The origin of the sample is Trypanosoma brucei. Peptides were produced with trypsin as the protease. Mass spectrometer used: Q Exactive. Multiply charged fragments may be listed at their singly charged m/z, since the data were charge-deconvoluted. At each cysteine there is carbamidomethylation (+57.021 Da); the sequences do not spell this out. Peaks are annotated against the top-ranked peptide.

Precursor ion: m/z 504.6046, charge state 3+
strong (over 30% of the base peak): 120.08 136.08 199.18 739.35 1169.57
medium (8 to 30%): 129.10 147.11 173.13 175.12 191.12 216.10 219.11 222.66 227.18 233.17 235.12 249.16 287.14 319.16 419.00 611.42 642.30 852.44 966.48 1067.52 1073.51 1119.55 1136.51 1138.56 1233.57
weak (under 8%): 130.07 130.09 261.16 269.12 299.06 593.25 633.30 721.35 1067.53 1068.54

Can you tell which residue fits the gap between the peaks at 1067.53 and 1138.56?
The peaks are 71.03 apart, matching alanine (A) with residue mass 71.04.

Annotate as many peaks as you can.
147.11 (y1 +K); 319.16 (y3 +GD); 642.30 (y5 +HW); 739.35 (y6 +P); 852.44 (y7 +L); 966.48 (y8 +N); 1067.53 (y9 +T); 1138.56 (y10 +A); 227.18 (b2 +LL); 129.10 (y1-H2O); 130.09 (y1-NH3); 721.35 (y6-H2O); 199.18 (a2); 191.12 (internal FA-CO); 216.10 (internal TN); 219.11 (internal FA); 233.17 (internal LF-CO); 235.12 (internal PH); 261.16 (internal LF); 269.12 (internal ATN-H2O); 287.14 (internal ATN); 593.25 (internal PHWGD); 120.08 (imm. F); 1068.54 (y9 13C)

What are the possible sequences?
LLFATNLPHWGDK
Confidence in the match: very strong

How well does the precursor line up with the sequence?
The m/z should be 504.6050 in theory, so the error is -0.8 ppm.